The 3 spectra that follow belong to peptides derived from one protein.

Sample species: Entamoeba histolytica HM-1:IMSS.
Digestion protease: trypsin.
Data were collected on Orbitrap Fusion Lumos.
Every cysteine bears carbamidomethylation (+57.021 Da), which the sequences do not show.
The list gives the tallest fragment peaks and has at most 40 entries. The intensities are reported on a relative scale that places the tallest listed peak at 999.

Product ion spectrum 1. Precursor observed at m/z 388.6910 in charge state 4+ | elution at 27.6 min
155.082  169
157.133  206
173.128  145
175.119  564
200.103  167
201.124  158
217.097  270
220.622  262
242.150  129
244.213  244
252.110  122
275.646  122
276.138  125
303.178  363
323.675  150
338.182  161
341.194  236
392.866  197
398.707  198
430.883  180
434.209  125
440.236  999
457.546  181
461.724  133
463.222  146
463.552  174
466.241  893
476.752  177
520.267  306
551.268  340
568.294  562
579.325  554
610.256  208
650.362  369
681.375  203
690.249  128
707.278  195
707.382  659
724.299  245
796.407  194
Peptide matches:
  FNGGHSGVDIQHQR [99%]
Fragment assignments:
| m/z | ion |
|---|---|
| 175.119 | y1 |
| 303.178 | y2 |
| 440.236 | y3 |
| 220.622 | y3++ |
| 568.294 | y4 |
| 681.375 | y5 |
| 341.194 | y5++ |
| 796.407 | y6 |
| 398.707 | y6++ |
| 476.752 | y8++ |
| 520.267 | y9++ |
| 392.866 | y10+++ |
| 430.883 | y12+++ |
| 551.268 | y4-NH3 |
| 276.138 | y4-NH3++ |
| 242.150 | internal IQ |
| 252.110 | internal GGH |

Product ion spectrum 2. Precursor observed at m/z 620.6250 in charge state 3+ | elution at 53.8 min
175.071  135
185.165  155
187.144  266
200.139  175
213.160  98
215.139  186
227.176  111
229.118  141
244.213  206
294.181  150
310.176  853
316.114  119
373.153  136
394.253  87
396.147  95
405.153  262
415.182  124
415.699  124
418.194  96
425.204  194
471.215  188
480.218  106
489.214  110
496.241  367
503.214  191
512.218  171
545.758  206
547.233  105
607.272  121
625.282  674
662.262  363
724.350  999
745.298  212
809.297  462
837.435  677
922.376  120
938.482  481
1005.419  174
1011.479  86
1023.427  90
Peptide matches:
  SSKDEDM(+15.99)LTLVEADYK [99%]
Fragment assignments:
| m/z | ion |
|---|---|
| 310.176 | y2 |
| 425.204 | y3 |
| 496.241 | y4 |
| 625.282 | y5 |
| 724.350 | y6 |
| 837.435 | y7 |
| 938.482 | y8 |
| 175.071 | b2 |
| 418.194 | b4 |
| 547.233 | b5 |
| 662.262 | b6 |
| 809.297 | b7 |
| 405.153 | b7++ |
| 922.376 | b8 |
| 1023.427 | b9 |
| 512.218 | b9++ |
| 607.272 | y5-H2O |
| 745.298 | b7-CH4SO |
| 396.147 | b7-H2O++ |
| 1005.419 | b9-H2O |
| 503.214 | b9-H2O++ |
| 185.165 | internal LV-CO |
| 187.144 | internal LT-CO |
| 213.160 | internal LV |
| 215.139 | internal LT |
| 229.118 | internal VE |
| 316.114 | internal EAD |
| 415.182 | internal VEAD |

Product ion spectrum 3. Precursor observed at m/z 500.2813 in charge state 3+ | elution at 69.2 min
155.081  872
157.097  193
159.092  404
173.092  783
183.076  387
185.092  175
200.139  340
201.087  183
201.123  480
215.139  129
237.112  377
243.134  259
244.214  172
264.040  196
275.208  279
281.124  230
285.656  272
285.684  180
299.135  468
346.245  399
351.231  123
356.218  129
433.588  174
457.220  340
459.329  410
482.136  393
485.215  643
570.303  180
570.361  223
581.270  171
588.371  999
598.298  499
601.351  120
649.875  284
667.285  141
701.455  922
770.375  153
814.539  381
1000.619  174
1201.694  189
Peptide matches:
  EAPSNWLIEIAKK [99%]
Fragment assignments:
| m/z | ion |
|---|---|
| 275.208 | y2 |
| 346.245 | y3 |
| 459.329 | y4 |
| 588.371 | y5 |
| 701.455 | y6 |
| 351.231 | y6++ |
| 814.539 | y7 |
| 1000.619 | y8 |
| 1201.694 | y10 |
| 601.351 | y10++ |
| 649.875 | y11++ |
| 433.588 | y11+++ |
| 201.087 | b2 |
| 570.361 | y5-H2O |
| 285.684 | y5-H2O++ |
| 183.076 | b2-H2O |
| 667.285 | b6-H2O |
| 173.092 | a2 |
| 157.097 | internal PS-CO |
| 185.092 | internal PS |
| 200.139 | internal AK |
| 215.139 | internal IE-CO |
| 243.134 | internal IE |
| 281.124 | internal PSN-H2O |
| 299.135 | internal PSN |
| 356.218 | internal LIE |
| 485.215 | internal PSNW |
| 598.298 | internal PSNWL |
| 159.092 | W immonium |

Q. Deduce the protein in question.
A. Aminoacyl-histidine dipeptidase, putative (EHI_042170, C4M4H1).

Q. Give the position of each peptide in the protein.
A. EAPSNWLIEIAKK (49-61), FNGGHSGVDIQHQR (234-247), SSKDEDMLTLVEADYK (397-412).

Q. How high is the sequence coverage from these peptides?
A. 43 of 516 amino acid residues (8%).